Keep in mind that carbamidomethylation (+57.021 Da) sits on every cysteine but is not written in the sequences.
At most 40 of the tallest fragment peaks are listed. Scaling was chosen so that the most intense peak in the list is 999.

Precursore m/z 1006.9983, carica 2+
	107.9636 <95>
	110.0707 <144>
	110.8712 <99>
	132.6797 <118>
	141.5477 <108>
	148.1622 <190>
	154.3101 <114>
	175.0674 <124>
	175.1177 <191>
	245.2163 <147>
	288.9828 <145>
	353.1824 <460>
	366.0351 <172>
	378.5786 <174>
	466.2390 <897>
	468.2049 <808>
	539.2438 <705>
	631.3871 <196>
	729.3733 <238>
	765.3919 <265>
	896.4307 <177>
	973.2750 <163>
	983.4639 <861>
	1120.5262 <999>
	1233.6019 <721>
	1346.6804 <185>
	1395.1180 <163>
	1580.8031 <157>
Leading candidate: [-17.0265]-QLQDAQILHSMAIDSGFR 99%
Elemental formula: C87H137N25O28S
Theoretical neutral mass: 2011.9786 Da
Backbone bonds with an ion: 11 of 17
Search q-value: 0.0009
Stretches of unproven order: Q1-Q3, A12-D14, S15-F17
Peak identities:
	107.9636 <95> unknown
	110.0707 <144> imm H
	110.8712 <99> unknown
	132.6797 <118> unknown
	141.5477 <108> unknown
	148.1622 <190> unknown
	154.3101 <114> unknown
	175.0674 <124> unknown
	175.1177 <191> y(1)
	245.2163 <147> unknown
	288.9828 <145> unknown
	353.1824 <460> b(3)
	366.0351 <172> unknown
	378.5786 <174> unknown
	466.2390 <897> y(4)
	468.2049 <808> b(4)
	539.2438 <705> b(5)
	631.3871 <196> unknown
	729.3733 <238> y(13)-NH3 2+
	765.3919 <265> y(7)
	896.4307 <177> y(8)
	973.2750 <163> unknown
	983.4639 <861> y(9)
	1120.5262 <999> y(10)
	1233.6019 <721> y(11)
	1346.6804 <185> y(12)
	1395.1180 <163> unknown
	1580.8031 <157> unknown

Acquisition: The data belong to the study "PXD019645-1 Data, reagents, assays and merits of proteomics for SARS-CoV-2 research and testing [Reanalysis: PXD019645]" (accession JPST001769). Enzyme used for proteolysis: trypsin. Instrument | Orbitrap Fusion Lumos.